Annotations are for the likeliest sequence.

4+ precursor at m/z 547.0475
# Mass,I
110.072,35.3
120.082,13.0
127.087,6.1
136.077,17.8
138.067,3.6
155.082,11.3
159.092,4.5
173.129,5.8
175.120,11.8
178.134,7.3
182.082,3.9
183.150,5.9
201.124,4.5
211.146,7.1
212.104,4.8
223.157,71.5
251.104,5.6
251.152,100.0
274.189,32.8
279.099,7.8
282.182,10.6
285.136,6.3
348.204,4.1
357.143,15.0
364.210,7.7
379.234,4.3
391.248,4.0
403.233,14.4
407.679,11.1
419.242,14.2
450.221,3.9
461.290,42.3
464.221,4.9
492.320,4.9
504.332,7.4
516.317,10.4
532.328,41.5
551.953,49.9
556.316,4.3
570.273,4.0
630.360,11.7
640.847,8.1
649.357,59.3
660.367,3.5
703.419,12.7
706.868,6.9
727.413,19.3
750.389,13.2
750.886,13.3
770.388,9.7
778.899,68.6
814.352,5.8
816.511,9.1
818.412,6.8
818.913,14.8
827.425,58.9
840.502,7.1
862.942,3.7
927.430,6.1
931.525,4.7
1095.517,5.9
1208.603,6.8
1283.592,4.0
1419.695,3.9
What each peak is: 251.152 is b_2+, 223.157 is a_2+, 778.899 is y_13++, 649.357 is y_10++, 827.425 is y_14++, 551.953 is y_14+++, 461.290 is b_4+, 532.328 is b_5+, 110.072 is H immonium, 274.189 is y_2+, 727.413 is y_6+, 357.143 is internal PGSD, 818.913 is y_14-NH3++, 403.233 is y_3+, 750.886 is y_12++ isotope, 750.389 is y_12++, 175.120 is y_1+, 630.360 is y_5+, 155.082 is internal PG, 282.182 is internal PLA, 516.317 is y_4+, 770.388 is y_13-NH3++, 640.847 is y_10-NH3++, 364.210 is y_6++, 504.332 is a_5+, 840.502 is y_7+, 211.146 is internal IP, 706.868 is y_11++, 818.412 is y_14-H2O++, 127.087 is internal PG-CO, 183.150 is internal IP-CO, 212.104 is internal PN, 159.092 is W immonium, 556.316 is y_9++, 379.234 is internal PLAP, 348.204 is b_3+, 862.942 is y_15++
Peptide candidates:
  HIPLAPGSDWRDLPNIEVR (confident, 99%)
Mass error: +7.7 ppm | Backbone bonds with an ion: 16 of 18 | Precursor neutral mass: 2184.161 Da | Stretches of unproven order: H1-I2, R11-D12

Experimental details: Organism of origin: Homo sapiens. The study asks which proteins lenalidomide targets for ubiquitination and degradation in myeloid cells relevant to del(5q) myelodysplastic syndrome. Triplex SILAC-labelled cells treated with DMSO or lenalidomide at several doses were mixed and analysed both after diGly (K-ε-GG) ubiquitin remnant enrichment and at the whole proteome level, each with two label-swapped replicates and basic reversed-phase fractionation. Experimental condition: extract: whole proteome; method: triplex SILAC (light/medium/heavy), basic reversed-phase fractionation, Q Exactive; silac mix: light DMSO, medium lenalidomide 1 uM, heavy lenalidomide 10 uM; fraction: 15. The digesting enzyme was trypsin. MS/MS fragmentation: HCD.